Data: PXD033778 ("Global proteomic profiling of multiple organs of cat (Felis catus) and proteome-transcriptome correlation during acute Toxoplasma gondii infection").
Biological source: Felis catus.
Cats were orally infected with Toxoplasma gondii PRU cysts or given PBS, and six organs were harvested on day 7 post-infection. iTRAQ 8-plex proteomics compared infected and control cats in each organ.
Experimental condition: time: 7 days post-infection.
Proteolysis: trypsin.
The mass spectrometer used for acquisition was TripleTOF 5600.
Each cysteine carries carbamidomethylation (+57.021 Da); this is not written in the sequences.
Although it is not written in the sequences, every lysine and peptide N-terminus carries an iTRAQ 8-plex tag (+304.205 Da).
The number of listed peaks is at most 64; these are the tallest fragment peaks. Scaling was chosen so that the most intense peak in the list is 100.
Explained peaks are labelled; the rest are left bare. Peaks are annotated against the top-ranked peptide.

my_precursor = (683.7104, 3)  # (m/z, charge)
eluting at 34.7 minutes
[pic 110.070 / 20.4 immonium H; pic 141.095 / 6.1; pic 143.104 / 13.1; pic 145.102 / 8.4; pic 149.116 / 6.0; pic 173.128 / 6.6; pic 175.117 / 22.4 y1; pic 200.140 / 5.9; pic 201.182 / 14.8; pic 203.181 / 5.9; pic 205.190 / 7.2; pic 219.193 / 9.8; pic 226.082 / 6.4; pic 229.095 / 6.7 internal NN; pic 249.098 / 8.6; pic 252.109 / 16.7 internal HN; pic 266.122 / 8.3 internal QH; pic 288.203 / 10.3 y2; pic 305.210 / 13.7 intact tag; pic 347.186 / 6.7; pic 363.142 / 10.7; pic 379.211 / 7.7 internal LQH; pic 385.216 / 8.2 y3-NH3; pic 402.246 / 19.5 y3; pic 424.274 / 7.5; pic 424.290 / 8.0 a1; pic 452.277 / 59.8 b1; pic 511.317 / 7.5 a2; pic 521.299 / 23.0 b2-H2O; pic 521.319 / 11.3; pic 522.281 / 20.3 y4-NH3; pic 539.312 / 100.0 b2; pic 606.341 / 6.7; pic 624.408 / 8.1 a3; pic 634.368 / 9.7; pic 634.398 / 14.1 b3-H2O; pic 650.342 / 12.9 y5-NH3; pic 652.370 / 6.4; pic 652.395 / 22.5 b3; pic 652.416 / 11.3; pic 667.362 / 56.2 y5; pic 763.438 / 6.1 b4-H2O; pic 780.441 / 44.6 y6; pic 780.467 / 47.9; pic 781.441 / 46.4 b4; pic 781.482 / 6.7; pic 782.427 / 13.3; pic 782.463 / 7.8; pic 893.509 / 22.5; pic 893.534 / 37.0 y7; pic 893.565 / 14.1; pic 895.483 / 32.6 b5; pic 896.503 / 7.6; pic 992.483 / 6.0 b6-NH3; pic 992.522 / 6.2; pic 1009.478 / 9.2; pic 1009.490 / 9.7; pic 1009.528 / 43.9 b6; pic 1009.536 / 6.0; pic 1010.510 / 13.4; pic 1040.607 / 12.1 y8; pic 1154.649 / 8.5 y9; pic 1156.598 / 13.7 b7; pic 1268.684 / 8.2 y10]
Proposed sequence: FSLENNFLLQHNIR, 99%
PTMs: only the fixed ones; Mass error: -0.8 ppm; Matched intensity: 69%; Bonds covered: 12 of 13; Organism: Felis catus; Precursor neutral mass: 2048.109 Da